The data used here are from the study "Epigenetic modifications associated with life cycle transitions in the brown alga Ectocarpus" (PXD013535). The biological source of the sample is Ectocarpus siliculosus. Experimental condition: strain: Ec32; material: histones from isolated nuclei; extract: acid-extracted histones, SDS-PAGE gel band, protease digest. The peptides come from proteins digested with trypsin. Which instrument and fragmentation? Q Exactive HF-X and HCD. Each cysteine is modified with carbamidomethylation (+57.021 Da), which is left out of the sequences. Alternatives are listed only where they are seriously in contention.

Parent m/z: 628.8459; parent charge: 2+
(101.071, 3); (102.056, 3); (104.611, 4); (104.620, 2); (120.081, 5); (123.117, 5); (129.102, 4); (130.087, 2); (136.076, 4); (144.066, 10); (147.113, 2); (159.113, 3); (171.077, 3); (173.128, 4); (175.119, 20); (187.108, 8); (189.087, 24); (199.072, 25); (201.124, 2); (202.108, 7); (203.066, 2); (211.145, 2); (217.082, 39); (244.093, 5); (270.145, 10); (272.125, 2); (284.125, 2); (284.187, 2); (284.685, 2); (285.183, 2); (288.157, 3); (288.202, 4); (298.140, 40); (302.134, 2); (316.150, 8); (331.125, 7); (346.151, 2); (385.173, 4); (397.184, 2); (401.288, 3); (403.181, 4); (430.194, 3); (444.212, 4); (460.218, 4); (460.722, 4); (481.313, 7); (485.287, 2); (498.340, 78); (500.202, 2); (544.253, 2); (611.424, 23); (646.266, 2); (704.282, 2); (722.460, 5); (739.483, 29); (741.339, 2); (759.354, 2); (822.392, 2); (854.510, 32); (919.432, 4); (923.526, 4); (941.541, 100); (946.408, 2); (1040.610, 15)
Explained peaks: 101.07 -> imm(Q), 159.11 -> int(VS-CO), 173.13 -> int(TV-CO), 175.12 -> y1, 187.11 -> int(VS), 189.09 -> a2, 199.07 -> b2-H2O, 201.12 -> int(TV), 203.07 -> int(SD), 211.15 -> int(LP), 217.08 -> b2, 244.09 -> int(DQ), 284.13 -> int(VSD-H2O), 288.16 -> a3, 288.20 -> y2, 298.14 -> b3-H2O, 302.13 -> int(VSD), 316.15 -> b3, 331.13 -> int(SDQ), 385.17 -> b4-H2O, 401.29 -> y3, 403.18 -> b4, 430.19 -> int(VSDQ), 444.21 -> int(SDQL), 481.31 -> y4-NH3, 498.34 -> y4, 500.20 -> b5-H2O, 611.42 -> y5, 646.27 -> b6, 722.46 -> y6-NH3, 739.48 -> y6, 741.34 -> b7-H2O, 759.35 -> b7, 854.51 -> y7, 923.53 -> y8-H2O, 941.54 -> y8, 1040.61 -> y9
Hits:
* DTVSDQLPLIR - 99%
Molecular formula: C54H93N15O19
Cleavages seen: 9 of 10
From protein: 14-3-3-like protein (1433:1, D7FN58)
Location: 70-80
Observed mass: 1255.677 Da
Residues whose order the peaks leave open: D1-T2